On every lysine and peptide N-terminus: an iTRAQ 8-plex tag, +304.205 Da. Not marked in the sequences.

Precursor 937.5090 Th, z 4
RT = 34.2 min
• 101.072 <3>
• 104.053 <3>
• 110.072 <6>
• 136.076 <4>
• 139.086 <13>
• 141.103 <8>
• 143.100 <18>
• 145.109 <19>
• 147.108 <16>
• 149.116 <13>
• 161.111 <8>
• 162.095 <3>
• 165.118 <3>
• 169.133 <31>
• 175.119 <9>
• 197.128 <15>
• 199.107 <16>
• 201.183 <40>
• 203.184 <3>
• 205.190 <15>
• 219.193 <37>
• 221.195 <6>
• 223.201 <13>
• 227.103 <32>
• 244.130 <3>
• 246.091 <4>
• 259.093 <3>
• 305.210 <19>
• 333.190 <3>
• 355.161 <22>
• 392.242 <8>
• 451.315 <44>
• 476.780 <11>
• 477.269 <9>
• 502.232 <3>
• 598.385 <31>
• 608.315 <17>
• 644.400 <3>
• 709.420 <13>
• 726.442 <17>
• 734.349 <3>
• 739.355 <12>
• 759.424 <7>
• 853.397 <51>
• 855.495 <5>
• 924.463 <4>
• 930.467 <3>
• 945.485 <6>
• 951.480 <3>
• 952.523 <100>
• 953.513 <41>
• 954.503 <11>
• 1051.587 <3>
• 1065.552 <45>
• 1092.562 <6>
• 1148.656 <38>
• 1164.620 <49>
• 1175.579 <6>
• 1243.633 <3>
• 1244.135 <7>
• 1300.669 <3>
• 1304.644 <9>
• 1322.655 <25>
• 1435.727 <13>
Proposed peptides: {"SSEMNVLVPNKDGEFTEIPVPEQFK": "very strong, 99%"}
Elemental formula: C147[13C]21H268N39[15N]3O51S
Monoisotopic mass: 3746.0005 Da
Precursor error: +1.7 ppm
Bonds covered: 11 of 24
Protein's organism: Acanthochromis polyacanthus
Stretches of unproven order: S2-E3, V6-L7, P9-E17, P19-E22
Matched peaks: y1 451.315 | y2 598.385 | y3 726.442 | y7 1148.656 | b1 392.242 | b3 608.315 | b4 739.355 | b5 853.397 | b7 1065.552 | b8 1164.620 | b17^2+ 1243.633 | y3-NH3 709.420 | b12-NH3^2+ 953.513 | internal VP-CO 169.133 | internal VP 197.128 | internal PE-CO 199.107 | internal PE 227.103 | internal MN 246.091 | internal PEQ 355.161 | internal PNK 644.400 | internal PNKD 759.424 | internal PNKDGE 945.485 | imm(Q) 101.072 | imm(M) 104.053 | cleaved tag 305.210 | b17^2+ M+1 1244.135

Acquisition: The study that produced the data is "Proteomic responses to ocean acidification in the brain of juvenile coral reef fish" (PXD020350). The sample material stems from Acanthochromis polyacanthus. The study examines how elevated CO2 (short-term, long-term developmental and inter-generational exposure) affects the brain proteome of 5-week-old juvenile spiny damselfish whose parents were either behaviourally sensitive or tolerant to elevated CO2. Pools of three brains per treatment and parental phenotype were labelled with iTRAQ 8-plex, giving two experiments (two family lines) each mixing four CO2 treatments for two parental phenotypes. Experimental condition: material: whole brain; time: juvenile, 5 weeks old; extract: protein, tryptic peptides, SCX fractionated; mixed channels: control and elevated CO2 (short-term, long-term, inter-generational) for sensitive and tolerant parental phenotypes. Digest: trypsin. Spectra from Q Exactive HF.